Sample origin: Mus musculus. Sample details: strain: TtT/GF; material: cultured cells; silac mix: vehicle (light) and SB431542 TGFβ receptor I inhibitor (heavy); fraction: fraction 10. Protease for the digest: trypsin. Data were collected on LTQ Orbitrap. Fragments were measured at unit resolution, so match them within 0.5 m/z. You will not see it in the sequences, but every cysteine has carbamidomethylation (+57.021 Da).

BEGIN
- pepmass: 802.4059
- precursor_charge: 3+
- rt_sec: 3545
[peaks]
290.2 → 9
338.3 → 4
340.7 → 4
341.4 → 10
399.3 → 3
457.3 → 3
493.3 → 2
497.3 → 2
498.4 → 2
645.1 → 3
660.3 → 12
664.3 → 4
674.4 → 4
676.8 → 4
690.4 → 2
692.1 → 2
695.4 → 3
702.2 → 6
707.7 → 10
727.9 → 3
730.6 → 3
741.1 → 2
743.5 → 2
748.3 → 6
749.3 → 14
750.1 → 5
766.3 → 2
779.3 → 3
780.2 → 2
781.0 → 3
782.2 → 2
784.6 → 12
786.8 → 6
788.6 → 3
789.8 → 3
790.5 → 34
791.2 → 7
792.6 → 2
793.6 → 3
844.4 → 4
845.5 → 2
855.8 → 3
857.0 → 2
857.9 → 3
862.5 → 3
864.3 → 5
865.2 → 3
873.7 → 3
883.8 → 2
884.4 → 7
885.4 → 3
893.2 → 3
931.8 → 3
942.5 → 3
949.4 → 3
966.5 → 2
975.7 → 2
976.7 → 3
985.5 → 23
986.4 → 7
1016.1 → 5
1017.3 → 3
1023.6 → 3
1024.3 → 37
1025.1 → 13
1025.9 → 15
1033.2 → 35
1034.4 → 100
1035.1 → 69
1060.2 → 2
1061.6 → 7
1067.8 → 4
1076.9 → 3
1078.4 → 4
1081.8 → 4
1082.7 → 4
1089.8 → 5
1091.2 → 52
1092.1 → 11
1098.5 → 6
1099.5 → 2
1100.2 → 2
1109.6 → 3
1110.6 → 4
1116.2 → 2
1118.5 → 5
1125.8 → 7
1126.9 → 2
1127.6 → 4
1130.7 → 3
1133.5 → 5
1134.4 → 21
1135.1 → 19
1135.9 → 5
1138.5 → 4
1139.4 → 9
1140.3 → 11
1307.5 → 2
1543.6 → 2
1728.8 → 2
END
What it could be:
1) HSLPSGLGLSETQITSHGFDSTK[Label:13C(6)], very high, 99%
Molecular formula: C97[13C]6H163N29O37; Cleavages seen: 14 of 22; Source protein: Arfaptin-1 (Arfip1, G5E8V9); Species: Mus musculus
Labelled peaks: b6^2+ (290.2), y6 (660.3), b7-H2O (674.4), b8 (749.3), b8 isotope (750.1), y7-H2O (779.3), b9-H2O (844.4), b9-H2O isotope (845.5), b9 (862.5), y8 (884.4), y8 isotope (885.4), y18^2+ (942.5), b10 (949.4), y9 (985.5), y9 isotope (986.4), y20-NH3^2+ or y20-H2O^2+ (1025.9), b20^2+ (1033.2), y20^2+ (1034.4), b11 (1078.4), y21^2+ (1091.2), y10 (1098.5), y10 isotope (1099.5), y22^2+ (1134.4), y14 (1543.6), b17-NH3 (1728.8)